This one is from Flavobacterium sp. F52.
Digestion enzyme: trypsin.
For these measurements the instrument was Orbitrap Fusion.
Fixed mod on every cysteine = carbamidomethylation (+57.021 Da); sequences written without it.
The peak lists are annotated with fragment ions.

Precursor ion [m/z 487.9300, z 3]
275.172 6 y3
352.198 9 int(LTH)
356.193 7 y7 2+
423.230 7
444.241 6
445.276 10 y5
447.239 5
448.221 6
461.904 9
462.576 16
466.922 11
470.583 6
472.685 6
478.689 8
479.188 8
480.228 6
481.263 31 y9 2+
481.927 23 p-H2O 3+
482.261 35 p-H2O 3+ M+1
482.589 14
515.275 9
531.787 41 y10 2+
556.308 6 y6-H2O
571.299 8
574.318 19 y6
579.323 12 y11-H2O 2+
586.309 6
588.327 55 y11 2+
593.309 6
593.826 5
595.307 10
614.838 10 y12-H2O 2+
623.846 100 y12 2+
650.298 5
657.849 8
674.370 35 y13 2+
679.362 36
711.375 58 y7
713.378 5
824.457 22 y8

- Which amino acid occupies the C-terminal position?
  Residue: lysine (K).

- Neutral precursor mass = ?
  Multiplying (m/z − 1.00728) by 3 gives a neutral mass of 1460.768 Da.

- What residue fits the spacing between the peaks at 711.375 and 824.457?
  The distance between the peaks is 113.082, which fits the residue mass of leucine or isoleucine (L/I), 113.084.

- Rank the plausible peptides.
  NTALTHIHEGLGAK
Conf.: near certain, 99%

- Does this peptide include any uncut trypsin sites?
  Count: 0.

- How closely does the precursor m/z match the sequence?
  Computed m/z 487.9318, giving -3.7 ppm error.

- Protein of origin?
  Aminomethyltransferase (gcvT, A0ABY0LHD1, Flavobacterium anhuiense), residues 3 to 16.